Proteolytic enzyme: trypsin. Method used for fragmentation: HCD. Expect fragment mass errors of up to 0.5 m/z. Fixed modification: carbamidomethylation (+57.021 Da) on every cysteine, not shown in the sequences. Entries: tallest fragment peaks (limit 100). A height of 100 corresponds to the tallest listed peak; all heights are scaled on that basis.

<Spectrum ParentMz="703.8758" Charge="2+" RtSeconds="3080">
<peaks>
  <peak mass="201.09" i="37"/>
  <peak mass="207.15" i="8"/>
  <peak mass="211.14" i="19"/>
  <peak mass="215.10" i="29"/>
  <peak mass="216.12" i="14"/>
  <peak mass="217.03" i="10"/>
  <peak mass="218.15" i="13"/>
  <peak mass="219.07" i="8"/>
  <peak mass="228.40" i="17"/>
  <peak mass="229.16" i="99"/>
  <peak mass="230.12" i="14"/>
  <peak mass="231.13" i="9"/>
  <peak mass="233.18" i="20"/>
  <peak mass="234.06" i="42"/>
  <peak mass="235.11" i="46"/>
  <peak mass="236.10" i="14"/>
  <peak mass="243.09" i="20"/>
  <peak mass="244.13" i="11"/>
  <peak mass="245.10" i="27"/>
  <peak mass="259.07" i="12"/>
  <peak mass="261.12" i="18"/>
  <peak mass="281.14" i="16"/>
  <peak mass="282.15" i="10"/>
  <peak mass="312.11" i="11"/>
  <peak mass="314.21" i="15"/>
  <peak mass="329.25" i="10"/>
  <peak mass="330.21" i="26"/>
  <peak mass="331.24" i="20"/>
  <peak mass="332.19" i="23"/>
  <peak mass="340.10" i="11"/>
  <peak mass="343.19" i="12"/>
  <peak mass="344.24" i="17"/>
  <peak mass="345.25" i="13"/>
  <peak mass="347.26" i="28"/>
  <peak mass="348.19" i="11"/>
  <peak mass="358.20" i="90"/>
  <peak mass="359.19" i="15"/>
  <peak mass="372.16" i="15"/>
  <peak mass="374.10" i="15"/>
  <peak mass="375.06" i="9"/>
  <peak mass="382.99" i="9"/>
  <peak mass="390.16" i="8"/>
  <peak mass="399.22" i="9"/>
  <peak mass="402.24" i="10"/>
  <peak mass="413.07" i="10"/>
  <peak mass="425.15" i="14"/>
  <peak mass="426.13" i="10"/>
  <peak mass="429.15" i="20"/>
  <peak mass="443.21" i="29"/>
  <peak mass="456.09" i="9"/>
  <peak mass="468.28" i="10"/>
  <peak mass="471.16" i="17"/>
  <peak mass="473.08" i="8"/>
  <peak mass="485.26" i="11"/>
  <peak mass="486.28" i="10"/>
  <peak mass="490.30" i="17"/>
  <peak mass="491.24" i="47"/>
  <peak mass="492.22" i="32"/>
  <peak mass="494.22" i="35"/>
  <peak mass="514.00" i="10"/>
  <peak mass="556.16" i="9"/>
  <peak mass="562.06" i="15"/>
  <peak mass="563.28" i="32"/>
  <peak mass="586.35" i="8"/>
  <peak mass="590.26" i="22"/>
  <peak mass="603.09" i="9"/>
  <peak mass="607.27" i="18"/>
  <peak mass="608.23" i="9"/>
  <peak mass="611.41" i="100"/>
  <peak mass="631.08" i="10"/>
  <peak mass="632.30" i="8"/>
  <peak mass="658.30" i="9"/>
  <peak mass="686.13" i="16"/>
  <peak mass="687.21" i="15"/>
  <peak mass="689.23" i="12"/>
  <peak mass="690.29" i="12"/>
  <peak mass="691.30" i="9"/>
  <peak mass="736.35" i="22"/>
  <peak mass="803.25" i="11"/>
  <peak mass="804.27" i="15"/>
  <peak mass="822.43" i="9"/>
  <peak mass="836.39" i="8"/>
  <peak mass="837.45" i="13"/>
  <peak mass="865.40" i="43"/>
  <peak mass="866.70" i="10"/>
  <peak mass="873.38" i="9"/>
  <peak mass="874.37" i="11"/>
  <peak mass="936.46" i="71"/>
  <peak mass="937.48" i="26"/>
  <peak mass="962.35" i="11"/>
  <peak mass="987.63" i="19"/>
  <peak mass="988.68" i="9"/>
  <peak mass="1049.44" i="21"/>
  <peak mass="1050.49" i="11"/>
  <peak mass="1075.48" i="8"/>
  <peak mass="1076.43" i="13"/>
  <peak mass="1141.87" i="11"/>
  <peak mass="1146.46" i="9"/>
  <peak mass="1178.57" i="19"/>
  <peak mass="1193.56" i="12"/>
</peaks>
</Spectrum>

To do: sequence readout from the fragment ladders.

Precursor neutral mass is 1405.737 Da (m/z 703.8758, charge state 2+).

We read the y series from the C-terminus, starting from water plus a proton (19.018):
y2 234.06: +215.04 = a gap that may be K/Q + S, or N + T (this step gives no order)
y3 347.26: +113.20 = L/I
y4 494.22: +146.96 = F
y5 607.27: +113.05 = L/I
y6 736.35: +129.08 = E
y7 865.40: +129.05 = E
y8 936.46: +71.06 = A
y9 1049.44: +112.98 = L/I
y10 1178.57: +129.13 = E
Delta mass, final y ion to intact peptide (MH+): 228.17 = a gap that may be D + L/I, or E + V, or M + P, or N + N (this step gives no order)

Starting from a proton (1.007), the b series reads from the N-terminus:
b2 229.16: +228.15 = a gap that may be D + L/I, or E + V, or M + P, or N + N (this step gives no order)
b3 358.20: +129.04 = E
b4 471.16: +112.96 = L/I

So far the sequence reads [228.15]ELAEELFL[215.04], with masses in place of the unread parts. Leu and Ile weigh the same, so both are written L.

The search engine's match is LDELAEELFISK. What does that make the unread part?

The gap of 228.15 is LD, calculated 228.111.
The gap of 215.04 is SK, calculated 215.127.
The whole peptide comes to 1405.734 Da, against 1405.737 measured.

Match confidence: secure
Peak identities: a2 201.09; b2-H2O 211.14; b2 229.16; y2 234.06; b3-H2O 340.10; y3 347.26; b3 358.20; b3 iso1 359.19; a4 443.21; b4 471.16; y4 494.22; y5-NH3 or y10++ 590.26; y5 607.27; y5 iso1 608.23; y6 736.35; y7 865.40; y8 936.46; y8 iso1 937.48; y9 1049.44; y9 iso1 1050.49; y10 1178.57